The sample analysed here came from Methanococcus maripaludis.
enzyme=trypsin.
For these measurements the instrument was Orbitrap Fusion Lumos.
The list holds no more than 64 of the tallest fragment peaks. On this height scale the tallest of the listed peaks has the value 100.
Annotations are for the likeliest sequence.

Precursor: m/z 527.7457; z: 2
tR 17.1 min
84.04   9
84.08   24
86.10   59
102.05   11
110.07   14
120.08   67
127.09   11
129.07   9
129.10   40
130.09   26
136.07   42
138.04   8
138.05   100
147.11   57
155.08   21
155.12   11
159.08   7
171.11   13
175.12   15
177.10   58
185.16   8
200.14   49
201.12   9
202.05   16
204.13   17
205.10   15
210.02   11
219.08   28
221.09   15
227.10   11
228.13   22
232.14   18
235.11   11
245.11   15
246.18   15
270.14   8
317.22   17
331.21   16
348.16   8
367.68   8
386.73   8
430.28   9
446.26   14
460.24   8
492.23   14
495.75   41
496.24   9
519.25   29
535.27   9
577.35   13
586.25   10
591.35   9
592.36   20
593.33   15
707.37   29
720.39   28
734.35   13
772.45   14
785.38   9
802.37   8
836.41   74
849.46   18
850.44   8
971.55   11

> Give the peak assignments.
imm. E-H2O = 84.04; imm. K-NH3 = 84.08; imm. E = 102.05; imm. F = 120.08; y1-H2O = 129.10; y1-NH3 = 130.09; y1 = 147.11; b2-CH4SO = 155.08; b2 = 219.08; y2 = 246.18; y3 = 317.22; int FEA = 348.16; y4 = 446.26; y8 2+ = 492.23; p-CH4SO 2+ = 495.75; y5 = 593.33; y6 = 707.37; y7 = 836.41

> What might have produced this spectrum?
#1 AM(+15.99)ENFEAVK	firm

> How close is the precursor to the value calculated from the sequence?
Taking 527.7473 as the calculated m/z, the error equals -3.1 ppm.

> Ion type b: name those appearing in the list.
b2.